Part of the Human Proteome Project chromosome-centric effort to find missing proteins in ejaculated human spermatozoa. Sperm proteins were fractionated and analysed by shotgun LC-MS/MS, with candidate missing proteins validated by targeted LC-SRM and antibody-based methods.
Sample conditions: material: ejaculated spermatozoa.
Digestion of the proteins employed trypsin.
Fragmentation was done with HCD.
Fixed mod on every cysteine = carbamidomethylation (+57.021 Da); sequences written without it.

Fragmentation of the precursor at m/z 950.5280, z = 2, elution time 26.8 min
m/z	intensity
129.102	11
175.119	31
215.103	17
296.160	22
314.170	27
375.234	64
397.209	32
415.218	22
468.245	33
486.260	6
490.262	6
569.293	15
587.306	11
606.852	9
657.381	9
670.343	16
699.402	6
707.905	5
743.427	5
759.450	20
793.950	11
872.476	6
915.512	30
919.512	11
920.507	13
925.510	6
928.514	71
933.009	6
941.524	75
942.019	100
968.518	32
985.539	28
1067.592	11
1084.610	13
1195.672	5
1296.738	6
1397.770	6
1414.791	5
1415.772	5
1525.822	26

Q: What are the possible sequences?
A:
1) [Acetyl]-ATVTATTKVPEIRDVTR (near certain, 99%)

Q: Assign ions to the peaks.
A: {"y1": 175.119, "y3": 375.234, "y4": 490.262, "y6": 759.450, "y8": 985.539, "y9": 1084.610, "y10^2": 606.852, "y11^2": 657.381, "y12": 1414.791, "y12^2": 707.905, "y13^2": 743.427, "y14^2": 793.950, "b2": 215.103, "b3": 314.170, "b4": 415.218, "b5": 486.260, "b6": 587.306, "b9": 915.512, "b14": 1525.822, "y8-17": 968.518, "y9-17": 1067.592, "y10-17": 1195.672, "y11-17": 1296.738, "y12-17": 1397.770, "b3-18": 296.160, "b4-18": 397.209, "b5-18": 468.245, "b6-18": 569.293, "b7-18": 670.343, "precursor-18^2": 941.524, "precursor-17^2": 942.019}

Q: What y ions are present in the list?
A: y1, y3, y4, y6, y8, y9, y10, y11, y12, y13 and y14.

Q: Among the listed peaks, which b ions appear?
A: b2, b3, b4, b5, b6, b9 and b14.